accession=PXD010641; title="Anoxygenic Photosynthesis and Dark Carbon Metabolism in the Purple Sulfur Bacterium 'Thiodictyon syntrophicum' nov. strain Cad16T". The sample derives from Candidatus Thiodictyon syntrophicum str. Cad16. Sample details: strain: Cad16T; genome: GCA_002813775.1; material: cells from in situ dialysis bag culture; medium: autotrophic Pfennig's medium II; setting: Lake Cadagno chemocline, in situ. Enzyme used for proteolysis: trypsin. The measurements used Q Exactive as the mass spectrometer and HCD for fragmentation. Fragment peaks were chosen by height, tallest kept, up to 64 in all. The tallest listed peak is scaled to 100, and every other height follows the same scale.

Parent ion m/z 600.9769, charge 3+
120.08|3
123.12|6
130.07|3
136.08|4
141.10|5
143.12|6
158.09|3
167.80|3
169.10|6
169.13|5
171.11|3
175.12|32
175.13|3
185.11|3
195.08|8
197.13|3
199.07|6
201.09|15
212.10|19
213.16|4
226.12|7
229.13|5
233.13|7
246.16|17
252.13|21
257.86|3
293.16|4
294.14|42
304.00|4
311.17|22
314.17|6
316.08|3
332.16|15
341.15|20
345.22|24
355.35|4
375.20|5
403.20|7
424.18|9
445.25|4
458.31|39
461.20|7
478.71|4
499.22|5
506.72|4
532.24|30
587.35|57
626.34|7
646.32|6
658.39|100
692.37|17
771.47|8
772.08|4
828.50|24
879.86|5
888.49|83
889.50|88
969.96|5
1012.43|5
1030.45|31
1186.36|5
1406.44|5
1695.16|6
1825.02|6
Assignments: y1 = 175.12; y2 = 246.16; y3 = 345.22; y4 = 458.31; y5 = 587.35; y6 = 658.39; y7 = 771.47; y8 = 828.50; b2 = 169.10; b3 = 332.16; b4 = 403.20; b5 = 532.24; b10 = 1030.45; y1-NH3 = 158.09; y2-NH3 = 229.13; y12-H2O 2+ = 626.34; b10-H2O = 1012.43; a2 = 141.10; a4 = 375.20; int(GL-CO) = 143.12; int(GL) = 171.11; int(AE) = 201.09; int(LV) = 213.16; int(PQ) = 226.12; int(LAE) = 314.17; int(PQD) = 341.15; int(PYAE) = 461.20; int(PQDTG) = 499.22; Imm-Y = 136.08
Suggested sequence: APYAEPQDTGLAELVAR - 99%
Molecular formula: C79H125N21O27
Calculated monoisotopic mass: 1799.9054 Da
Bonds covered: 12 of 16
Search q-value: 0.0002
From protein: Heterodisulfide reductase (THSYN_16435, A0A2K8U9W9)
Measured neutral mass: 1799.909 Da